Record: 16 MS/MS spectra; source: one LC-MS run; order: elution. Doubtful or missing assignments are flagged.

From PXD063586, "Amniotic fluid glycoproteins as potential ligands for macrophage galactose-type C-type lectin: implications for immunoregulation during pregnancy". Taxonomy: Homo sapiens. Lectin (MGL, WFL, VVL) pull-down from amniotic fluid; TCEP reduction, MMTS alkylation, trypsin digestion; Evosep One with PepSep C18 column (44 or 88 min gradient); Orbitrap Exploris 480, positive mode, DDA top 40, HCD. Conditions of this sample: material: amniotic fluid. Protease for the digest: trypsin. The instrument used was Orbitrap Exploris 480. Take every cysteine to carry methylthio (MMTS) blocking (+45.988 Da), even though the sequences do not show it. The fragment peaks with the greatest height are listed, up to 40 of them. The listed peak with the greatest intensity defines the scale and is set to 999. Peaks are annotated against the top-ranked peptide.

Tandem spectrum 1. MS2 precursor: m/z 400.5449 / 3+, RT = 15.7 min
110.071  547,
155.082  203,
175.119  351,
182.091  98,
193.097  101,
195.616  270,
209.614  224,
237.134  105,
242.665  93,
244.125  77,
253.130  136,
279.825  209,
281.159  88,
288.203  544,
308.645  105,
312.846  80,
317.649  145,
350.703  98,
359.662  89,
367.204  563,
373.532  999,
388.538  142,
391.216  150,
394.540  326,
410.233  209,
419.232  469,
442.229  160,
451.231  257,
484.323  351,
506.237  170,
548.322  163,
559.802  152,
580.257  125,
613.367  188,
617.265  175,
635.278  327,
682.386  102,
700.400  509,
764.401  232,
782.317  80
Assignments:
y1: 175.119
y2: 288.203
y4: 548.322
y6: 764.401
y7^2: 451.231
y4-CH4SO: 484.323
y5-CH4SO: 613.367
y6-CH4SO: 700.400
y7-CH4SO^2: 419.232
y7-H2O^2: 442.229
b2-H2O: 182.091
b3-H2O: 281.159
b4-H2O^2: 209.614
b5-NH3: 506.237
b5-H2O^2: 253.130
b6-NH3: 635.278
b6-H2O^2: 317.649
b7-NH3: 782.317
p-H2O^3: 394.540
VH internal: 237.134
imm. H: 110.071
Best hit: QAVHSEM[Oxidation]LLR
Match probability: 99%
Calculated mass: 1198.6128 Da

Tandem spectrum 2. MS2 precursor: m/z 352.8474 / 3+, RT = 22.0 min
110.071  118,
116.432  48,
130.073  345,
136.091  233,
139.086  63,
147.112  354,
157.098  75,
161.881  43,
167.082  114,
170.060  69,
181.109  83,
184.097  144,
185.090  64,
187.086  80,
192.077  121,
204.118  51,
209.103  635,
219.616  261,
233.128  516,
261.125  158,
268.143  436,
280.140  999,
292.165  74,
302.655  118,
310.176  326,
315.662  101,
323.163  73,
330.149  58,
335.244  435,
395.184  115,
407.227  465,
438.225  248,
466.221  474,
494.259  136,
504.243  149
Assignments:
y1: 147.112
y2: 310.176
y3: 407.227
y3^2: 204.118
y4: 494.259
b2: 209.103
b3: 280.140
b4: 466.221
y2-H2O: 292.165
a2: 181.109
a4: 438.225
PS-CO internal: 157.098
PS-H2O internal: 167.082
PS internal: 185.090
PY-CO internal: 233.128
PY internal: 261.125
HAW internal: 395.184
imm. H: 110.071
Best hit: AHAWPSPYK
Match probability: 99%
Calculated mass: 1055.5189 Da

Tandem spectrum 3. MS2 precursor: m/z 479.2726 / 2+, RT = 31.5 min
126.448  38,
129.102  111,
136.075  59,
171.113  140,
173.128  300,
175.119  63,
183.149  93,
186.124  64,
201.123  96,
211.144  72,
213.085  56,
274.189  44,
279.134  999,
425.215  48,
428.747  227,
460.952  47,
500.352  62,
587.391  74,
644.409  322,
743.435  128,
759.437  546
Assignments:
y1: 175.119
y2: 274.189
y4: 500.352
y5: 587.391
y6: 644.409
y7: 759.437
y8^2: 428.747
a2: 171.113
SL-CO internal: 173.128
SL internal: 201.123
PD internal: 213.085
Best hit: TPDGSLLVR
Match probability: 99%
Calculated mass: 956.5291 Da

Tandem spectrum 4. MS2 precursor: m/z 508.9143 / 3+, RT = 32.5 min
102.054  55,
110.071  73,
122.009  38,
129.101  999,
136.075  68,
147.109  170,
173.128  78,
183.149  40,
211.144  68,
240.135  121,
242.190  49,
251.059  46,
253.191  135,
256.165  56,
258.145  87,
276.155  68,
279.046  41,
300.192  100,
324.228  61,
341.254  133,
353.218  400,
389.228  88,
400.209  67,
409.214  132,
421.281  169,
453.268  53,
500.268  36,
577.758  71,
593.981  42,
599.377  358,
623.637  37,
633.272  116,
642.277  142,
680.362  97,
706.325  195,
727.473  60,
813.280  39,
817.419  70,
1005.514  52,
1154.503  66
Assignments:
y2: 276.155
y5: 599.377
y5^2: 300.192
y6: 727.473
y8: 1005.514
y9: 1154.503
y9^2: 577.758
y10^2: 642.277
y11^2: 706.325
b2: 242.190
y1-H2O: 129.101
y2-H2O: 258.145
y10-H2O^2: 633.272
b3-H2O: 353.218
PLL internal: 324.228
PLLE internal: 453.268
imm. E: 102.054
Best hit: LKECCEKPLLEK
Match probability: 99%
Calculated mass: 1523.7220 Da

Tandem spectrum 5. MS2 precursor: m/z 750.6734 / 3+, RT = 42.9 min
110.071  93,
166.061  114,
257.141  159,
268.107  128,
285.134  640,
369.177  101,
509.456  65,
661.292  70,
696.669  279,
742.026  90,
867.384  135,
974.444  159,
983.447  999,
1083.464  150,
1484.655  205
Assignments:
y9: 867.384
y11: 1083.464
y13^2: 661.292
y14: 1484.655
y19^2: 983.447
b2: 285.134
y19-H2O^2: 974.444
a2: 257.141
PGDV internal: 369.177
imm. H: 110.071
Best hit: FHPGDVIYHTTDGTGGCISAR
Match probability: 90%
Calculated mass: 2248.9994 Da

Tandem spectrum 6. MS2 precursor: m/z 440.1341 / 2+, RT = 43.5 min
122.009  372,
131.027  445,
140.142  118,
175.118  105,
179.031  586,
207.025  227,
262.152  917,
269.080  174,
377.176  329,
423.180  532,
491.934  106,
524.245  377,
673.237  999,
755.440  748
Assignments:
y1: 175.118
y2: 262.152
y3: 377.176
y4: 524.245
y5: 673.237
b2: 207.025
a2: 179.031
Best hit: GCCFDSR
Match probability: 99%
Calculated mass: 878.2543 Da

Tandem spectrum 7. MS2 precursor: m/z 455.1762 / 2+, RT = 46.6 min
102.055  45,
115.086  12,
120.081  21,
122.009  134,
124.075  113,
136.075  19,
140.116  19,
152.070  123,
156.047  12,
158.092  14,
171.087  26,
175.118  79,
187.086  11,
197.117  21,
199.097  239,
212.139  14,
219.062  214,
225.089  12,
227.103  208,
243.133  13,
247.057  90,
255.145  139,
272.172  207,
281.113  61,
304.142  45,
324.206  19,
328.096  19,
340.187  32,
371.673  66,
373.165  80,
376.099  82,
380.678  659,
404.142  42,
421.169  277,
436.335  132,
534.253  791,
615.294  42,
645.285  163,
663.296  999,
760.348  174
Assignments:
y1: 175.118
y2: 272.172
y3: 421.169
y4: 534.253
y5: 663.296
y6: 760.348
y6^2: 380.678
b2: 247.057
b3: 376.099
y1-NH3: 158.092
y2-NH3: 255.145
y3-NH3: 404.142
y5-H2O: 645.285
y6-H2O^2: 371.673
a1: 122.009
a2: 219.062
PE internal: 227.103
EL internal: 243.133
PEL internal: 340.187
imm. E: 102.055
Best hit: CPELCPR
Match probability: 99%
Calculated mass: 908.3377 Da

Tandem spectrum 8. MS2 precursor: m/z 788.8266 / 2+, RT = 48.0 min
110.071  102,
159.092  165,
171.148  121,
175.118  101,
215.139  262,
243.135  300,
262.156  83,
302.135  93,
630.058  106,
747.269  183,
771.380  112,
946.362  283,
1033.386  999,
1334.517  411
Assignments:
y1: 175.118
y5: 747.269
y7: 946.362
y8: 1033.386
y11: 1334.517
b2: 243.135
a2: 215.139
SDV internal: 302.135
Best hit: LESDVSAQMEYCR
Match probability: 90%
Calculated mass: 1575.6368 Da

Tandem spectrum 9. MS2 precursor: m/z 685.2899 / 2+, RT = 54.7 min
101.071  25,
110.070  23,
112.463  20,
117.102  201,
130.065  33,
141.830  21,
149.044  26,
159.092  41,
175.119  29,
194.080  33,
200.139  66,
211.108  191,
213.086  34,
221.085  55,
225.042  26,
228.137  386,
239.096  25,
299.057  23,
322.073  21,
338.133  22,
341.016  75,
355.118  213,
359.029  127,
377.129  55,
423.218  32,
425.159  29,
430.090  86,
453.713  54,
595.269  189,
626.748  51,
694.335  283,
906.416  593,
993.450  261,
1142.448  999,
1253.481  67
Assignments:
y1: 175.119
y3: 425.159
y5: 595.269
y6: 694.335
y8: 906.416
y8^2: 453.713
y9: 993.450
y10: 1142.448
b2: 228.137
b3: 377.129
y11-NH3: 1253.481
y11-H2O^2: 626.748
b2-NH3: 211.108
a2: 200.139
PD internal: 213.086
imm. Q: 101.071
Best hit: VQCSPDVGLTCR
Match probability: 99%
Calculated mass: 1368.5658 Da

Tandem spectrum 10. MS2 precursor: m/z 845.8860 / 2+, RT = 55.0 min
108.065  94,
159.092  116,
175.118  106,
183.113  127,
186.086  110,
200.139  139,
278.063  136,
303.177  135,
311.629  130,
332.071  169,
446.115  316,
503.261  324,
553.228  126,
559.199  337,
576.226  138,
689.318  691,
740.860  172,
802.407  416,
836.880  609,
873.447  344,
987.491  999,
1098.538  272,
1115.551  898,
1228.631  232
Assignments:
y1: 175.118
y2: 303.177
y4: 503.261
y6: 689.318
y7: 802.407
y8: 873.447
y9: 987.491
y10: 1115.551
y11: 1228.631
b2: 278.063
b5: 576.226
y10-NH3: 1098.538
b3-NH3: 332.071
b4-NH3: 446.115
b5-NH3: 559.199
p-H2O^2: 836.880
AN internal: 186.086
Best hit: QCANLQNAIADAEQR
Match probability: 99%
Calculated mass: 1689.7563 Da

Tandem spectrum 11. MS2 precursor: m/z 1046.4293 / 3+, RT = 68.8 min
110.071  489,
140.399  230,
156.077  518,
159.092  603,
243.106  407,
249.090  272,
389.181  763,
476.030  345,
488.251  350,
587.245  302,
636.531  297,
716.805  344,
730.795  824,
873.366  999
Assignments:
y1: 156.077
y2: 243.106
y5: 587.245
y8: 873.366
b11^2: 730.795
imm. H: 110.071
imm. W: 159.092
Best hit: WNDDVCQRPYHWVCEAGLGQTSQESH
Match probability: 60%
Alternative assignments: none of these - 40%

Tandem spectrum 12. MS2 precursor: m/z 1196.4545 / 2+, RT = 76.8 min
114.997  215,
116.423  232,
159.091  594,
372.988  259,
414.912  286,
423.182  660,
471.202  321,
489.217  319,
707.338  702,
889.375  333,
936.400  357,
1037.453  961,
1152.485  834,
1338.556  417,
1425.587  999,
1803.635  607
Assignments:
y3: 423.182
y6: 707.338
y8: 936.400
y9: 1037.453
y10: 1152.485
y11: 1338.556
y12: 1425.587
b5: 489.217
b5-H2O: 471.202
imm. W: 159.091
Best hit: GSWGTVCDDSWDTNDANVVCR
Match probability: 90%
Calculated mass: 2390.9024 Da

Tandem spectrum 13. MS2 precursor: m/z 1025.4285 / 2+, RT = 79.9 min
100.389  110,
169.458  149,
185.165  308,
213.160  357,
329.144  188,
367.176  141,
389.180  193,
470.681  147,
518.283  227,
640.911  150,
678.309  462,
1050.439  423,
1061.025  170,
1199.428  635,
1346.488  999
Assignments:
y6: 678.309
y10: 1050.439
y11: 1199.428
y12: 1346.488
b2: 213.160
a2: 185.165
VDN internal: 329.144
Best hit: VLVDNYFCGAEDGLSCPR
Match probability: 90%
Calculated mass: 2048.8464 Da

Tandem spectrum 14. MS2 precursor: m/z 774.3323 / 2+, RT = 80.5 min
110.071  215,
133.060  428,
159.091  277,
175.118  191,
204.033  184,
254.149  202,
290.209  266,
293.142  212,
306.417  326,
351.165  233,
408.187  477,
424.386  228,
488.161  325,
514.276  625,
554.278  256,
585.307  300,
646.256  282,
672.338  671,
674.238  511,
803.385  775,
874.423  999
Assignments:
y1: 175.118
y5: 514.276
y6: 585.307
y7: 672.338
y8: 803.385
y9: 874.423
b5: 488.161
b6: 674.238
a3: 254.149
imm. W: 159.091
Best hit: [Gln->pyro-Glu]-QLGCGWAMSAPGNAR
Match probability: 99%
Calculated mass: 1546.6479 Da

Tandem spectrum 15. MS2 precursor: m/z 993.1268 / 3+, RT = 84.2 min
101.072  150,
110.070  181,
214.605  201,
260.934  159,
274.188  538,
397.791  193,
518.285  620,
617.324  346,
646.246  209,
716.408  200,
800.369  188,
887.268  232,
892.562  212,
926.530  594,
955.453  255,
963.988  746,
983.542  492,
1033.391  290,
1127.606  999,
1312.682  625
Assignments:
y2: 274.188
y5: 617.324
y8: 926.530
y9: 983.542
y11: 1127.606
y13: 1312.682
y19^2: 963.988
b10-H2O: 1033.391
a1: 101.072
Best hit: QLGCGWAMSAPGNAQFGQGSGPIVLDDVR
Match probability: 90%
Calculated mass: 2976.3681 Da

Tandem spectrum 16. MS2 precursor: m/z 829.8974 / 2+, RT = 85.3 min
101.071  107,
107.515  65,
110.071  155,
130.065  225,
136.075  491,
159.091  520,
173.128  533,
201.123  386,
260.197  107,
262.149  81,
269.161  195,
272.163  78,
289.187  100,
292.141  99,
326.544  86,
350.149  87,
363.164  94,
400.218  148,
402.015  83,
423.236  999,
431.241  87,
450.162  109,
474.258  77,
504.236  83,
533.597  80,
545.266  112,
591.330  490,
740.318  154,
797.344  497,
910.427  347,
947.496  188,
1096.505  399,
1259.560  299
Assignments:
y2: 269.161
y4: 423.236
y6: 591.330
y7: 740.318
y8: 797.344
y9: 910.427
y10: 1096.505
y11: 1259.560
b2: 201.123
b3: 272.163
b4: 400.218
b5-H2O: 545.266
a2: 173.128
PGH internal: 292.141
YW internal: 350.149
AQY internal: 363.164
imm. Q: 101.071
imm. H: 110.071
imm. Y: 136.075
imm. W: 159.091
Best hit: SIAQYWLGCPAPGHL
Match probability: 99%
Calculated mass: 1657.7745 Da